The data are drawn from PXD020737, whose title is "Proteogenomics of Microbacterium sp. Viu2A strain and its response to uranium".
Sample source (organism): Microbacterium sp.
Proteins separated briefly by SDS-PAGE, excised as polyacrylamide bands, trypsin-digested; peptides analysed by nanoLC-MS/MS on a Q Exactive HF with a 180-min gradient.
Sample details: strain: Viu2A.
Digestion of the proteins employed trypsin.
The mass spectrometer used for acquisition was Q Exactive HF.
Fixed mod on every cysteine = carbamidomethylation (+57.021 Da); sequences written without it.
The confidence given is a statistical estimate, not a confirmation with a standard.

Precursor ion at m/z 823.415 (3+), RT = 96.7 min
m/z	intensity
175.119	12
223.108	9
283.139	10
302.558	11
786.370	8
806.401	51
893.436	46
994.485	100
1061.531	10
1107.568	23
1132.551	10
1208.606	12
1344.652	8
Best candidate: KFPPSEEFVAQTITSPELYER
Certainty: 90%
Could also be: none found
Modified residues: none
Calculated monoisotopic mass: 2467.2271 Da
Share of listed intensity explained: 85%
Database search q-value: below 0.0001
Protein: Acetyl-coenzyme A synthetase (acsA, A0A4Y4B1X9)
Residues: 14-34
Observed mass: 2467.223 Da
Stretches of unproven order: K1-V9, A10-Q11, P16-E20
Peak identities: {"175.119": "y1", "806.401": "y6", "893.436": "y7", "994.485": "y8", "1107.568": "y9", "1208.606": "y10", "1061.531": "b9", "1344.652": "b12-NH3"}